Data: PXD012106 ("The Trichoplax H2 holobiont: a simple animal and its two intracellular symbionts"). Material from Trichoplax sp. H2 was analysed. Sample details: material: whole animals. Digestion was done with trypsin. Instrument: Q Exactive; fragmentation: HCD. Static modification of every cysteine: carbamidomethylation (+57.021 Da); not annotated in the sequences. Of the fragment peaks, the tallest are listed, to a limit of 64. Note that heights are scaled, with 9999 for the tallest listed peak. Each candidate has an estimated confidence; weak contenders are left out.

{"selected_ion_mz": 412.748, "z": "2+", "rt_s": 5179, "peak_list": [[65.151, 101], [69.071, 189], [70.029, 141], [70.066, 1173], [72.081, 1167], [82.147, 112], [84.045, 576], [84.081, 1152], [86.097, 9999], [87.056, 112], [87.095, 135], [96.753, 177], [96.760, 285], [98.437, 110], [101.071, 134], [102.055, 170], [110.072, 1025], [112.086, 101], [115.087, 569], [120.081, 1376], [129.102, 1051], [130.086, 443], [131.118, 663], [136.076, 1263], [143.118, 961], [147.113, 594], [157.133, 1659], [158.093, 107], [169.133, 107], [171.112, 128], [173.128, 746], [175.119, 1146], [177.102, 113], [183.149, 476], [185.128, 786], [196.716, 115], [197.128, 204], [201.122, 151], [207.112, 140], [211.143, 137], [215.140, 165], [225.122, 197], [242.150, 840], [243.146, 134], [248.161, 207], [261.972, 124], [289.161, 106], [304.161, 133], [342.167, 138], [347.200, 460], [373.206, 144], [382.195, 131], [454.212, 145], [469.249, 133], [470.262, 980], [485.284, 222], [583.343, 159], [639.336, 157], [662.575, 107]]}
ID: IQLPPEK (confidence 85%)
Mods: none; Molecular formula: C38H65N9O11; Matched intensity: 54%; Bonds covered: 4 of 6; From protein: Gamma-aminobutyric acid receptor-associated protein-like 2 (TRIADDRAFT_35852, B3RVL5); Location: 68-74; Measured neutral mass: 823.481 Da; Residues the ladder does not order: I1-Q2, P5-E6
Peak identities: {"70.07": "imm. P", "84.05": "imm. E-18", "84.08": "imm. K-17", "86.10": "imm. L/I", "101.07": "imm. Q", "102.06": "imm. E", "129.10": "y1-18", "130.09": "y1-17", "147.11": "y1", "183.15": "internal-LP-28", "211.14": "internal-LP", "225.12": "b2-17", "242.15": "b2", "347.20": "y6-18^2+", "373.21": "y3", "470.26": "y4", "583.34": "y5"}